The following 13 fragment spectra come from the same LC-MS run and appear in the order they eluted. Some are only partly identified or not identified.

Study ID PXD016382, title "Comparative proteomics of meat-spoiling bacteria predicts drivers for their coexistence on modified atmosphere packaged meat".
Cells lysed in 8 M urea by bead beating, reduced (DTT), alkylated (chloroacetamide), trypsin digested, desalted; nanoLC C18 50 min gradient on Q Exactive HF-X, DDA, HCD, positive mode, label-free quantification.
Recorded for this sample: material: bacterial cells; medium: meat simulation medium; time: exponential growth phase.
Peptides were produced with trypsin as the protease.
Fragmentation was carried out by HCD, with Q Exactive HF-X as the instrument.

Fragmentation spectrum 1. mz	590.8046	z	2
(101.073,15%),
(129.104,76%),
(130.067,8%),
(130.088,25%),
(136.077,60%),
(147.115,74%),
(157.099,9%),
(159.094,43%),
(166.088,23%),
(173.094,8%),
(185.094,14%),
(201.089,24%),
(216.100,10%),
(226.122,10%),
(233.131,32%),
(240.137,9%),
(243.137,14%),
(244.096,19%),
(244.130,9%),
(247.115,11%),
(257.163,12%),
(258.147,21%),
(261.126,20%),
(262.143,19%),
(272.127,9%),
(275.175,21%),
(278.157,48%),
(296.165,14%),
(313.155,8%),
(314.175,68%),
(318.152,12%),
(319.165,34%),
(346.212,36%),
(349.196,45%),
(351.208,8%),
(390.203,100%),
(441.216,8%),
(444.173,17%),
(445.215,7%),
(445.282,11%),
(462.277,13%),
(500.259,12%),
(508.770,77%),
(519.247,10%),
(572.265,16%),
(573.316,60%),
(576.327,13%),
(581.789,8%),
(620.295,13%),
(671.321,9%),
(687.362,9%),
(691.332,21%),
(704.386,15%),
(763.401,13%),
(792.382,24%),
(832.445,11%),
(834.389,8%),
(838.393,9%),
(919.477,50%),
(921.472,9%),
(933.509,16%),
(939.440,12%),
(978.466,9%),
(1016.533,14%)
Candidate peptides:
1) YPSQQMVAQK as its M+1 isotope | secure, 99%
Monoisotopic mass: 1178.5754 Da
Interpreted peaks: imm Q (101.073); y1-H2O (129.104); y1-NH3 (130.088); imm Y (136.077); y1 (147.115); a2 (233.131); y2-H2O (257.163); y2-NH3 (258.147); b2 (261.126); y2 (275.175); int. PSQ (313.155); y3 (346.212); int. PSQQ (441.216); y4 (445.282); y9-NH3^2 (500.259); y9^2 (508.770); y5 (576.327); prec-NH3^2 (581.789); y6-NH3 (687.362); y6 (704.386); y7 (832.445); b7 (834.389); y8 (919.477); y9 (1016.533)

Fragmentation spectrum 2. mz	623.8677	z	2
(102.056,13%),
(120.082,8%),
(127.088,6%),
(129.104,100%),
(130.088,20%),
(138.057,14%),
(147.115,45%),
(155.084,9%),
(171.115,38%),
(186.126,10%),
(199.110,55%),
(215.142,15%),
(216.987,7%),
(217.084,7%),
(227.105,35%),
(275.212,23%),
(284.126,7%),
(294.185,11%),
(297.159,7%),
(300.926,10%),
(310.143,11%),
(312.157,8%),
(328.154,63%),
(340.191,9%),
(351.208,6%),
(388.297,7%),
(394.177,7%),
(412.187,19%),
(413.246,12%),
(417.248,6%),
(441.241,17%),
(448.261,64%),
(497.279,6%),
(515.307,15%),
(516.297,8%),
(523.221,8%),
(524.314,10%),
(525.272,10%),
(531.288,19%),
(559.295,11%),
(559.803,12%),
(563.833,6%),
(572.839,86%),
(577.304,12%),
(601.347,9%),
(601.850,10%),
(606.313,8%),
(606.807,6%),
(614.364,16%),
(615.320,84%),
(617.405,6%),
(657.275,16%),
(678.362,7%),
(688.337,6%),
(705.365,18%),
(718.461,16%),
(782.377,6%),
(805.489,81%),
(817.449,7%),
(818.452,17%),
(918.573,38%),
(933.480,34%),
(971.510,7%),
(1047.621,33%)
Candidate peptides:
1) TPEISTTQIKK as its M+1 isotope | secure, 99%
Monoisotopic mass: 1244.6976 Da
Interpreted peaks: imm E (102.056); y1-H2O (129.104); y1-NH3 (130.088); y1 (147.115); a2 (171.115); b2 (199.110); int. PE (227.105); y2 (275.212); b3-H2O (310.143); b3 (328.154); int. PEI (340.191); y3 (388.297); a4 (413.246); b4 (441.241); y9-H2O^2 (515.307); y9^2 (524.314); y10-H2O^2 (563.833); y10^2 (572.839); prec-H2O^2 (614.364); y5 (617.405); y6 (718.461); y7 (805.489); y8 (918.573); b9 (971.510); y9 (1047.621)

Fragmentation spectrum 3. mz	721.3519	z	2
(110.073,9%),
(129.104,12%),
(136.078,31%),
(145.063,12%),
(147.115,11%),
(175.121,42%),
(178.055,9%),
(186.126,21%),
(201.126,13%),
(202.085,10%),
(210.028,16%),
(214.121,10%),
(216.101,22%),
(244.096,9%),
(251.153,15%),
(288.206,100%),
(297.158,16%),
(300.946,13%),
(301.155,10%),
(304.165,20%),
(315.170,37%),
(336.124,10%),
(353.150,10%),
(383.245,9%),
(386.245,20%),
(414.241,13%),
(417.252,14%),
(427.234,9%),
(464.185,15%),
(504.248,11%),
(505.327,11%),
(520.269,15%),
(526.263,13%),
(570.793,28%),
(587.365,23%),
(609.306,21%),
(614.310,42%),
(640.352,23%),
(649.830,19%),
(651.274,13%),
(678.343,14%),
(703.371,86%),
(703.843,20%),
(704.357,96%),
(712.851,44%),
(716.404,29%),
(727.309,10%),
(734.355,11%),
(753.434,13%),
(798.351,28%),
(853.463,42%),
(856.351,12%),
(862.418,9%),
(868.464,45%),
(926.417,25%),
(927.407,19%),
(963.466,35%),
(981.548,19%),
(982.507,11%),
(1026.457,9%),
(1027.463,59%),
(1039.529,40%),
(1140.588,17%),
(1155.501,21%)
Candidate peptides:
1) LSNVTQFM(ox)AEER as its M+1 isotope | secure, 99%
Monoisotopic mass: 1439.6715 Da
Interpreted peaks: y1 (175.121); b2 (201.126); b3-H2O (297.158); y2 (304.165); b3 (315.170); a4 (386.245); b4 (414.241); y4 (504.248); y6-CH4SO (734.355); y6 (798.351); y7-CH4SO (862.418); y7 (926.417); y8-CH4SO (963.466); y8 (1027.463)

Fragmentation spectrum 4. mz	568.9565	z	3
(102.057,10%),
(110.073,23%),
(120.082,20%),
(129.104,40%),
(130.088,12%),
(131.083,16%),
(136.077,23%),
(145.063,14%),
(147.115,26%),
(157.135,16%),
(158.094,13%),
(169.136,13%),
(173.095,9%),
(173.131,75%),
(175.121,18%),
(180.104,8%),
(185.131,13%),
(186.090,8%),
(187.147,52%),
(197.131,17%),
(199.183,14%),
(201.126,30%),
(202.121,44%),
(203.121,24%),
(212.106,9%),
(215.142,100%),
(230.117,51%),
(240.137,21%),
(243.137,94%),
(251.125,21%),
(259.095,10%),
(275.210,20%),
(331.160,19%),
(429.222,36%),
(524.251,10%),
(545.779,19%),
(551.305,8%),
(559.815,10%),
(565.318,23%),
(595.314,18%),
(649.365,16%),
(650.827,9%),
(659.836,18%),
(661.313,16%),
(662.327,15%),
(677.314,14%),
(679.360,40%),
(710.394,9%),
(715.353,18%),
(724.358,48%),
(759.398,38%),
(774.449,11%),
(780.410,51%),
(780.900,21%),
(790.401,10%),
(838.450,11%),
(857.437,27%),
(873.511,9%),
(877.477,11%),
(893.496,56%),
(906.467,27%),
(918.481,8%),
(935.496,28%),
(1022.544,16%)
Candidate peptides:
1) (carb)-TLEEVGDKLGDDDKK | probable, 85%
Monoisotopic mass: 1703.8214 Da
Interpreted peaks: imm E (102.057); y1-H2O (129.104); y1-NH3 (130.088); b1 (145.063); y1 (147.115); b2-H2O (240.137); y2 (275.210); y10^2 (545.779); y11^2 (595.314); y12-H2O^2 (650.827); y12^2 (659.836); y6 (677.314); y13-H2O^2 (715.353); y13^2 (724.358); y14^2 (780.900); y7 (790.401)

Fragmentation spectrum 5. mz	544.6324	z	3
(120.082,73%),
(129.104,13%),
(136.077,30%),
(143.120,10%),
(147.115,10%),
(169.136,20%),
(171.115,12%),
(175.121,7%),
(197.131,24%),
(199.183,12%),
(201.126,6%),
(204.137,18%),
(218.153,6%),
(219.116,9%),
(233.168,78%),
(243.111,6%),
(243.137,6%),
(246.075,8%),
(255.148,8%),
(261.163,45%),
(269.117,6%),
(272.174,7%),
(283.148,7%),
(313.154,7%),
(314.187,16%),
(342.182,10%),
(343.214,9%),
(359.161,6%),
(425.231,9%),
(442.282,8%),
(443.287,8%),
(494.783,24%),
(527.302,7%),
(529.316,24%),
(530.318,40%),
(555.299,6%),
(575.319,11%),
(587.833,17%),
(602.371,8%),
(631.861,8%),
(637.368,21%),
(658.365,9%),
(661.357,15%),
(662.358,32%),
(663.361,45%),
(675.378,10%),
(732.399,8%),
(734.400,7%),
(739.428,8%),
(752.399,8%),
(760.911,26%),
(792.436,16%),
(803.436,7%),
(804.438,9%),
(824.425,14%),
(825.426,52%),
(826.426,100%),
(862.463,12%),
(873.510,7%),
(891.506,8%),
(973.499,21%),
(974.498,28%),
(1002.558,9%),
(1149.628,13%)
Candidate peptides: none found

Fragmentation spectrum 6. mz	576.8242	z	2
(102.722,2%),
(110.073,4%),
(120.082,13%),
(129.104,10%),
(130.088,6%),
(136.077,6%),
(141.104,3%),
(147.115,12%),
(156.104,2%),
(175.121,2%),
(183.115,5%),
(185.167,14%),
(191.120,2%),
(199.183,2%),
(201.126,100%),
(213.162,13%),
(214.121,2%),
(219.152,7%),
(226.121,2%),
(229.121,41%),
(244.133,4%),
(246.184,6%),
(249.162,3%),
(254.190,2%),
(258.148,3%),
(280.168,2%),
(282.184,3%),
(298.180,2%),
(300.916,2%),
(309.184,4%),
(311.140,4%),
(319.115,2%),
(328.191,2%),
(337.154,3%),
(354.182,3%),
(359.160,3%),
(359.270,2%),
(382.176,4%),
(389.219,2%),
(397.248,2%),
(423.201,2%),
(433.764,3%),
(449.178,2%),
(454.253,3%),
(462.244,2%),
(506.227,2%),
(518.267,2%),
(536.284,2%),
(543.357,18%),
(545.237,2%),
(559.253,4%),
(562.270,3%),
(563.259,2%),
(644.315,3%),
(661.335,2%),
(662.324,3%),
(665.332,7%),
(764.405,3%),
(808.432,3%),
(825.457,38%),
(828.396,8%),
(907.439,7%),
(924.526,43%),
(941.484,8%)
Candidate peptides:
1) DLVD(-h2o)NAPSIVK | probable, 85%
Monoisotopic mass: 1151.6186 Da
Interpreted peaks: y1-H2O (129.104); y1-NH3 (130.088); y1 (147.115); int. LV-CO (185.167); a2 (201.126); int. LV (213.162); b2 (229.121); y2 (246.184); int. PSI-H2O (280.168); int. PSI (298.180); int. VD(-h2o)N (311.140); b3 (328.191); y3 (359.270); int. VD(-h2o)NA (382.176); int. PSIV (397.248); y9-NH3^2 (454.253); y5 (543.357); y8-NH3 (808.432); y8 (825.457); y9 (924.526)

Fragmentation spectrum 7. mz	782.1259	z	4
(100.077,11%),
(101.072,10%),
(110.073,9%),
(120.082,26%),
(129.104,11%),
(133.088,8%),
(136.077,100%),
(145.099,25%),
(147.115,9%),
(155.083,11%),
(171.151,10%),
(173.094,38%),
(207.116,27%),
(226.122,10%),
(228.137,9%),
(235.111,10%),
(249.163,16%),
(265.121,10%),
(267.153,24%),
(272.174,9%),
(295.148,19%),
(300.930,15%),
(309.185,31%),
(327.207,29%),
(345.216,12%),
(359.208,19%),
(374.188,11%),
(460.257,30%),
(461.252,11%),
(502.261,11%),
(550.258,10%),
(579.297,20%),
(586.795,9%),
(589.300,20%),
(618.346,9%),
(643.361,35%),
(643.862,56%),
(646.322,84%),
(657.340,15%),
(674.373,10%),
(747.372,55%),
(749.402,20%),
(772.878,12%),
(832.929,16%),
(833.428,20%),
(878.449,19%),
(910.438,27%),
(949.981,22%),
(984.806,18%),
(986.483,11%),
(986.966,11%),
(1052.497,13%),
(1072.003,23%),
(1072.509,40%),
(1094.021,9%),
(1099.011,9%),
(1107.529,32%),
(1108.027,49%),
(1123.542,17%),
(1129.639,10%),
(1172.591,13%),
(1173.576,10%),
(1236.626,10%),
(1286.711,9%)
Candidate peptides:
1) ATADSPIHVVAENVHWEDNGAYTGETSPR as its M+2 isotope | favoured, 70%
2) ATADSPIHVVAENVHWEDN(deam)GAYTGETSPR as its M+1 isotope | outside chance, 10%
3) ATADSPIHVVAEN(deam)VHWEDNGAYTGETSPR as its M+1 isotope | outside chance, 10%
A deamidated peptide is hard to tell from a heavier isotope of the unmodified one.
Organism: Leuconostoc gelidum
Interpreted peaks, assuming the first: imm H (110.073); imm Y (136.077); a2 (145.099); b2-H2O (155.083); b2 (173.094); int. AY-CO (207.116); b3-H2O (226.122); int. AY (235.111); int. YT (265.121); y2 (272.174); y3 (359.208); y7^2 (374.188); y4 (460.257); y5 (589.300); y6 (646.322); y7 (747.372); y8 (910.438); b18^2 (986.483); b20^2 (1072.003); b20^2 13C (1072.509); b21-NH3^2 (1099.011); b21^2 (1107.529); b21^2 13C (1108.027)

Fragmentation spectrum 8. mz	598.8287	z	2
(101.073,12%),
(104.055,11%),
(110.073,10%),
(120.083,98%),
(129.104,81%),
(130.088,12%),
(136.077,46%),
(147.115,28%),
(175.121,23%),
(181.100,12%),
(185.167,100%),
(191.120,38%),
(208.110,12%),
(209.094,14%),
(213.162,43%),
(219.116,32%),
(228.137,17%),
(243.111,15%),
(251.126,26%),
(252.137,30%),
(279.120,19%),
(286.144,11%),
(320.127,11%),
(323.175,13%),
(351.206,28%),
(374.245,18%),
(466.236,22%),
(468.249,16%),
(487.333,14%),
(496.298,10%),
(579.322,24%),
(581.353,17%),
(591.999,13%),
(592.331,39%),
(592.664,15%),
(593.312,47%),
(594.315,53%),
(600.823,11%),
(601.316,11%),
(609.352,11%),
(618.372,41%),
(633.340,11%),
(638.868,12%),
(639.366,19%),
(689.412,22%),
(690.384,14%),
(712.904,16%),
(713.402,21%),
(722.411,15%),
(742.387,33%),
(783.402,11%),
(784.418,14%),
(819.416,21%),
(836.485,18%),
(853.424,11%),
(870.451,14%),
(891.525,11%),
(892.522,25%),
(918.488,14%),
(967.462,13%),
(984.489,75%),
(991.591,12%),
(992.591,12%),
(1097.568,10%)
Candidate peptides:
1) VLNQYLDGFK | secure, 99%
Monoisotopic mass: 1195.6237 Da
Interpreted peaks: imm Q (101.073); imm F (120.083); y1-H2O (129.104); y1-NH3 (130.088); imm Y (136.077); y1 (147.115); a2 (185.167); b2 (213.162); int. LDG (286.144); int. DGF (320.127); y3 (351.206); y4 (466.236); y5 (579.322); b6-H2O (713.402); y6 (742.387); y7-NH3 (853.424); y7 (870.451); y8-NH3 (967.462); y8 (984.489); y9 (1097.568)

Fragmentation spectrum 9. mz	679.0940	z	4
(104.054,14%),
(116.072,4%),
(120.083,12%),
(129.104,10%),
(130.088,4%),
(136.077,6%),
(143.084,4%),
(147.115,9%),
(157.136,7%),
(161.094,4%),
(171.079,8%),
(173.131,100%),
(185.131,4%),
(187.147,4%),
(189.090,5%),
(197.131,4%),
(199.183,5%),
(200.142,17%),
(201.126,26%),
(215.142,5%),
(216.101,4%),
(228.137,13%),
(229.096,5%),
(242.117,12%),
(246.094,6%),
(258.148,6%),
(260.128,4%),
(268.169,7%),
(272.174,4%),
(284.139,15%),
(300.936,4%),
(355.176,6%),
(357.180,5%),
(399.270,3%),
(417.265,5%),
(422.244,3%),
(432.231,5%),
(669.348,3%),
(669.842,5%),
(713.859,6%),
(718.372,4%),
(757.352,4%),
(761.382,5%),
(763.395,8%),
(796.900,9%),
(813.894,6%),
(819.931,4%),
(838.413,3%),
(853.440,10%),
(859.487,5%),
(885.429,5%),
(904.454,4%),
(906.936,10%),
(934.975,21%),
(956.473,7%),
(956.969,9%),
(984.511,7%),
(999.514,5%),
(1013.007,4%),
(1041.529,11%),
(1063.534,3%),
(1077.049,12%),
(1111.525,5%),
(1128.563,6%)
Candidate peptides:
1) SLGGGGMANVYLAHDEFLDRDVTFK as its M+1 isotope | probable, 90%
Monoisotopic mass: 2711.3014 Da
Interpreted peaks: imm M (104.054); imm F (120.083); y1-H2O (129.104); y1-NH3 (130.088); imm Y (136.077); y1 (147.115); int. LA-CO (157.136); a2 (173.131); int. LA (185.131); b2 (201.126); int. LGG (228.137); int. GGGG (229.096); int. GGM (246.094); b3 (258.148); y18^3 (718.372); y12^2 (761.382); y13^2 (796.900); y14^2 (853.440); y15^2 (934.975); y16^2 (984.511); y17^2 (1041.529); y18^2 (1077.049)

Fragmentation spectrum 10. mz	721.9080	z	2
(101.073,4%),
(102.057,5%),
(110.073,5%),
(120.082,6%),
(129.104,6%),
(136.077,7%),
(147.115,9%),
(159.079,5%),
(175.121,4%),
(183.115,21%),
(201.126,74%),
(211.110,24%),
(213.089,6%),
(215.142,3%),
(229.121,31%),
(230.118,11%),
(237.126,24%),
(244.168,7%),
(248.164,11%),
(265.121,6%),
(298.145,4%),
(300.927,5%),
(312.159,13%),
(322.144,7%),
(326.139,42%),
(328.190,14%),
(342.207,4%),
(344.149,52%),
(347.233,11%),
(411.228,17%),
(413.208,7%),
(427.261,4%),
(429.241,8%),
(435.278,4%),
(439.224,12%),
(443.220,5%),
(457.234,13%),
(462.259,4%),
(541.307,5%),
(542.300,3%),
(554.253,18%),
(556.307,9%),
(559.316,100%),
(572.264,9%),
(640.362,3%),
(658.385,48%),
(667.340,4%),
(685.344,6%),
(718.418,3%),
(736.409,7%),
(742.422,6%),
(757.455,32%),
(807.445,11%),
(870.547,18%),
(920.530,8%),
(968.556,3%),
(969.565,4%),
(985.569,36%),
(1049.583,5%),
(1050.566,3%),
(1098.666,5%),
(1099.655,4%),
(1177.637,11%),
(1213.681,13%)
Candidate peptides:
1) EVDIDLVVPDVTK as its M+1 isotope | secure, 99%
Monoisotopic mass: 1440.7712 Da; Organism: Leuconostoc gelidum
Interpreted peaks: a1 (102.057); y1-H2O (129.104); y1 (147.115); a2 (201.126); b2-H2O (211.110); int. PD (213.089); b2 (229.121); y2 (248.164); int. VPD (312.159); b3-H2O (326.139); int. VDI (328.190); int. IDL (342.207); b3 (344.149); y3 (347.233); int. VVPD (411.228); int. PDVT (413.208); y8-NH3^2 (427.261); a4 (429.241); b4-H2O (439.224); int. VDID (443.220); b4 (457.234); y4 (462.259); y5-H2O (541.307); b5-H2O (554.253); y5 (559.316); b5 (572.264); y6 (658.385); b6-H2O (667.340); b6 (685.344); y7 (757.455); y8 (870.547); y9 (985.569); y11 (1213.681)

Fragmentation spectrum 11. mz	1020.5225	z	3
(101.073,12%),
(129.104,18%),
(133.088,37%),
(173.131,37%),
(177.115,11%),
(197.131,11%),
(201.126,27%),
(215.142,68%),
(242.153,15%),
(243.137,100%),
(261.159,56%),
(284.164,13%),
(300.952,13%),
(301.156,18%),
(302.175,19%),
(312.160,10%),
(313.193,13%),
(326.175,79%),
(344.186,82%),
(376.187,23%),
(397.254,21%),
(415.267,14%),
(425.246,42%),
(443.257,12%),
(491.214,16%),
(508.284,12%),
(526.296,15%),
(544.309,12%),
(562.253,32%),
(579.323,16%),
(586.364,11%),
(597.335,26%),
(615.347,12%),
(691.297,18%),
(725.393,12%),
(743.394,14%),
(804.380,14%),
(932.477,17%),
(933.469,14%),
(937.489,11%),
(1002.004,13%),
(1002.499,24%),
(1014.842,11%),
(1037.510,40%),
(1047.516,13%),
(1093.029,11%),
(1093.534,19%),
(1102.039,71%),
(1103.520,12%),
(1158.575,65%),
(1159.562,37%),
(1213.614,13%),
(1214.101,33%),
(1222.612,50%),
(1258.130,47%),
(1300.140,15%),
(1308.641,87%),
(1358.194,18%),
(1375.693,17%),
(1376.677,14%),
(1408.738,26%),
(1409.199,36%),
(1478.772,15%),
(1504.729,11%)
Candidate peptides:
1) LETVTAQIEAEQQLESQLDKLEADDNK as its M+1 isotope | secure, 99%
Monoisotopic mass: 3057.4990 Da
Interpreted peaks: imm Q (101.073); y1-H2O (129.104); int. TV-CO (173.131); int. TV (201.126); a2 (215.142); int. QI (242.153); b2 (243.137); y2 (261.159); int. TVT-H2O (284.164); int. TAQ (301.156); int. TVT (302.175); int. AQI (313.193); b3-H2O (326.175); b3 (344.186); y3 (376.187); b4-H2O (425.246); b4 (443.257); y4 (491.214); b5-H2O (526.296); b5 (544.309); y5 (562.253); b6-H2O (597.335); b6 (615.347); y6 (691.297); b7-H2O (725.393); b7 (743.394); y7 (804.380); y8 (932.477); y16^2 (937.489); y17^2 (1002.004); y17^2 13C (1002.499); y18^2 (1037.510); y9 (1047.516); y19-H2O^2 (1093.029); y19-NH3^2 (1093.534); y19^2 (1102.039); y20^2 (1158.575); y21-H2O^2 (1213.614); y21-NH3^2 (1214.101); y21^2 (1222.612); y22^2 (1258.130); y23-NH3^2 (1300.140); y23^2 (1308.641); y24^2 (1358.194); y12 (1375.693); y13 (1504.729)

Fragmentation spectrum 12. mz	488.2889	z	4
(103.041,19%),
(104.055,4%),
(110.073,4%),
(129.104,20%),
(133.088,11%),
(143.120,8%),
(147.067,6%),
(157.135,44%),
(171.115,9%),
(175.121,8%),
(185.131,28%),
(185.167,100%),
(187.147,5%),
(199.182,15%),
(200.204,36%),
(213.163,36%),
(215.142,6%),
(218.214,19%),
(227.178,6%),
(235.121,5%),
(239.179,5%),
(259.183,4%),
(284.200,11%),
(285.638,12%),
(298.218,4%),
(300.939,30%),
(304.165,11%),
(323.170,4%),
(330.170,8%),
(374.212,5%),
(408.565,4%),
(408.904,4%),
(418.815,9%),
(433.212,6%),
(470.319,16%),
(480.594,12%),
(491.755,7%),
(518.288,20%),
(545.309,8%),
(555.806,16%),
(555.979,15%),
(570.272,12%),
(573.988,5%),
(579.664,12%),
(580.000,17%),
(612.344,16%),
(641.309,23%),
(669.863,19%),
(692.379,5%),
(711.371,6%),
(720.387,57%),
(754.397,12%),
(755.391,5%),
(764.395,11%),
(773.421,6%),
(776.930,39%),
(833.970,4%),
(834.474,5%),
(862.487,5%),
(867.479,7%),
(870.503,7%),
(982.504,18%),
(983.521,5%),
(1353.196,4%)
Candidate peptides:
1) LVALITDLKDILAHEER as its M+1 isotope | secure, 99%
Monoisotopic mass: 1948.0993 Da
Interpreted peaks: imm H (110.073); int. VA-CO (143.120); int. AL-CO (157.135); int. VA (171.115); y1 (175.121); int. AL (185.131); a2 (185.167); int. IT-CO (187.147); int. LI-CO (199.182); b2 (213.163); int. IT (215.142); int. LI (227.178); b3 (284.200); y4^2 (285.638); int. ALI (298.218); y2 (304.165); int. ITD (330.170); y10^3 (408.565); y3 (433.212); y12^3 (480.594); y8^2 (491.755); y13^3 (518.288); y9^2 (555.806); y14^3 (555.979); y4 (570.272); y15^3 (579.664); y15^3 13C (580.000); y10^2 (612.344); y5 (641.309); y11^2 (669.863); y12^2 (720.387); y6 (754.397); y13^2 (776.930); y7 (867.479); y8 (982.504)

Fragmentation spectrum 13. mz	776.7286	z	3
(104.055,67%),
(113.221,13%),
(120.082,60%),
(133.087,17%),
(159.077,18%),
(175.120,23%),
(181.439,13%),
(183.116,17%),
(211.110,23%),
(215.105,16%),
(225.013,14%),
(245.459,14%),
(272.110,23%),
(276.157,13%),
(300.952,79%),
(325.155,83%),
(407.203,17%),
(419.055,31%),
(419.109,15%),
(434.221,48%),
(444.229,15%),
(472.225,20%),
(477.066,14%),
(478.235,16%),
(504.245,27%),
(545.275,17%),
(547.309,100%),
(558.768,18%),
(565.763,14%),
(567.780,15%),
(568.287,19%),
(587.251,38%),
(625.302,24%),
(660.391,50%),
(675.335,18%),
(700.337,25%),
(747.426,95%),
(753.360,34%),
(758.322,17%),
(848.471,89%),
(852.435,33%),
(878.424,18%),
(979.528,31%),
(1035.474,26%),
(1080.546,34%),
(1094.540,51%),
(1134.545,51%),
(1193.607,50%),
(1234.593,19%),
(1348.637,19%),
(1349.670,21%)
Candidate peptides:
1) GTMFGYHQLVVDMTSLIQMR as its M+1 isotope | secure, 99%
Monoisotopic mass: 2326.1272 Da
Interpreted peaks: imm M (104.055); imm F (120.082); b2 (159.077); y1 (175.120); int. VD (215.105); b3-H2O (272.110); y3 (434.221); y4 (547.309); b10-H2O^2 (558.768); b10^2 (567.780); y5 (660.391); y6 (747.426); y7 (848.471); b9 (1035.474); y9 (1094.540); b10 (1134.545); y10 (1193.607); b12 (1348.637)